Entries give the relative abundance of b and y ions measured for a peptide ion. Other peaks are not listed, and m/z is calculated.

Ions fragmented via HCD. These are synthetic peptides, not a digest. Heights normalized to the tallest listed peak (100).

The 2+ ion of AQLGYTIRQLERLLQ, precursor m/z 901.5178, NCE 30
* 147.0764/77 = y1
* 200.1030/100 = b2
* 260.1605/26 = y2
* 313.1870/22 = b3
* 529.3456/60 = y4
* 634.3195/14 = b6
* 715.3992/78 = b12²⁺
* 745.4279/27 = y12²⁺
* 771.9412/36 = b13²⁺
* 801.9699/17 = y13²⁺
* 828.4832/98 = b14²⁺
* 865.9992/21 = y14²⁺
* 1273.6899/38 = b11

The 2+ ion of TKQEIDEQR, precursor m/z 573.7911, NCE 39
* 175.1190/100 = y1
* 230.1499/14 = b2
* 303.1775/15 = y2
* 432.2201/47 = y3
* 547.2471/16 = y4
* 660.3311/19 = y5
* 789.3737/57 = y6
* 917.4323/72 = y7

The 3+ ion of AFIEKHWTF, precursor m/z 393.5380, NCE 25
* 166.0863/38 = y1
* 219.1128/12 = b2
* 267.1339/18 = y2
* 359.6872/3 = y5²⁺
* 424.2085/10 = y6²⁺
* 453.2133/3 = y3
* 480.7505/100 = y7²⁺
* 554.2847/43 = y8²⁺
* 590.2722/9 = y4
* 718.3671/21 = y5
* 847.4097/40 = y6
* 960.4938/5 = y7

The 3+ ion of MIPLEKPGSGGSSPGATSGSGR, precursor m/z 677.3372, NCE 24
* 175.1190/1 = y1
* 245.1318/17 = b2
* 342.1846/1 = b3
* 376.1939/2 = y4
* 395.1961/30 = y9²⁺
* 438.7121/4 = y10²⁺
* 463.2259/4 = y5
* 482.2281/1 = y11²⁺
* 564.2736/6 = y6
* 621.3134/1 = b13²⁺
* 659.8027/3 = y16²⁺
* 692.3322/4 = y8
* 723.8502/4 = y17²⁺
* 788.3715/7 = y18²⁺
* 789.3849/16 = y9
* 844.9136/5 = y19²⁺
* 876.4170/2 = y10
* 893.4399/100 = y20²⁺
* 949.9819/1 = y21²⁺
* 1067.5554/1 = b11
* 1241.6195/2 = b13
* 1318.5981/4 = y16

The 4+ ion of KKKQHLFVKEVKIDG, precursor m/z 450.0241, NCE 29
* 129.1022/100 = b2²⁺
* 191.0663/18 = y2
* 257.1972/3 = b2
* 304.1503/3 = y3
* 325.7085/6 = b5²⁺
* 330.6818/2 = y6²⁺
* 379.9134/3 = b9³⁺
* 382.2505/10 = b6²⁺
* 394.7292/8 = y7²⁺
* 422.9276/7 = b10³⁺
* 428.9152/9 = y11³⁺
* 432.2453/16 = y4
* 455.7847/17 = b7²⁺
* 455.9503/4 = b11³⁺
* 498.6487/6 = b12³⁺
* 505.3189/33 = b8²⁺
* 514.2997/9 = y13³⁺
* 517.7977/12 = y9²⁺
* 531.3137/28 = y5
* 556.9980/31 = y14³⁺
* 569.3664/10 = b9²⁺
* 574.6857/4 = b14³⁺
* 633.8877/4 = b10²⁺
* 642.8691/4 = y11²⁺
* 660.3563/19 = y6
* 683.4219/6 = b11²⁺
* 706.8984/2 = y12²⁺
* 788.4512/8 = y7
* 887.5197/3 = y8

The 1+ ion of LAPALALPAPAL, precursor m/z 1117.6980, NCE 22
* 282.1812/2 = b3
* 300.1918/9 = y3
* 353.2183/4 = b4
* 371.2289/1 = y4
* 466.3024/11 = b5
* 468.2816/67 = y5
* 537.3395/28 = b6
* 581.3657/16 = y6
* 650.4236/100 = b7
* 652.4028/5 = y7
* 747.4763/6 = b8
* 765.4869/2 = y8
* 818.5134/39 = b9
* 915.5662/1 = b10
* 933.5768/19 = y10
* 986.6033/9 = b11
* 1004.6139/1 = y11